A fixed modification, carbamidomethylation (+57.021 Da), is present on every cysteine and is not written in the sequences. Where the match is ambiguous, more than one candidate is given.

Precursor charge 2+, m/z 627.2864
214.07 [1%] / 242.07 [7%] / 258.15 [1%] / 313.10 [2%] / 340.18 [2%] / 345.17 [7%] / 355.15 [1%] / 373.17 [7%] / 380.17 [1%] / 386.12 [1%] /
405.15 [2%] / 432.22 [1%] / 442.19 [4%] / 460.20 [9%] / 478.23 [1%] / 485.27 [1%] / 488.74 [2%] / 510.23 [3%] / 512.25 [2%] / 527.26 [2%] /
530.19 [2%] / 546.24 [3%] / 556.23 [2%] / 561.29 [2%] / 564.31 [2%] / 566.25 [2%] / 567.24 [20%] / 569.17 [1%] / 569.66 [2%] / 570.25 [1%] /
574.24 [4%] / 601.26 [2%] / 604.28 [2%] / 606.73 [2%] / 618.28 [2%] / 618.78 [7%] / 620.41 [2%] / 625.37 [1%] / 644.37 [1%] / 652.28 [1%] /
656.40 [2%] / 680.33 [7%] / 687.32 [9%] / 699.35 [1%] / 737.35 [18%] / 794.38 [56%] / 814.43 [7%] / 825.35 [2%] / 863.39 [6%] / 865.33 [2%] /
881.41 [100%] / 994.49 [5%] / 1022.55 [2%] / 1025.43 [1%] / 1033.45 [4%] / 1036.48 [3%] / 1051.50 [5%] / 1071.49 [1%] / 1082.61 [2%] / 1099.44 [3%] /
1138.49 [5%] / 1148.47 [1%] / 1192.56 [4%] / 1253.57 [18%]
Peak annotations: 242.07 -> b3-18, 373.17 -> b4, 442.19 -> b5-18, 460.20 -> b5, 488.74 -> y10-18^2+, 510.23 -> y4, 546.24 -> a7, 556.23 -> b7-18, 567.24 -> y5, 574.24 -> b7, 618.28 -> parent-18^2+, 618.78 -> parent-17^2+, 680.33 -> y6, 687.32 -> b8, 737.35 -> y7, 794.38 -> y8, 863.39 -> y9-18, 881.41 -> y9, 994.49 -> y10, 1051.50 -> y11, 1253.57 -> parent
Best hit: DSGLSGGLGDYGR
Conf.: 99%
Modifications: none
Elemental formula: C51H80N16O21
Theoretical neutral mass: 1252.5684 Da
Protein match: RNA polymerase II degradation factor 1 (PDIGIT_LOCUS13445, A0A9W4UQK3)
Protein's organism: Periconia digitata
Order not shown by the fragments: D1-S2, D10-R13

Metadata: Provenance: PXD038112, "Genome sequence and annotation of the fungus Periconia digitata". Organism of origin: Periconia digitata. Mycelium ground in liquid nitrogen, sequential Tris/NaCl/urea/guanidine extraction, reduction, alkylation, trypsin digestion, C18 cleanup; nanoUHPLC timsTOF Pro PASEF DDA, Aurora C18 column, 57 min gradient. Experimental condition: strain: Y3 (CNCM I-4278); material: mycelium. Proteins were cut into peptides with trypsin. The peptides were measured on timsTOF Pro.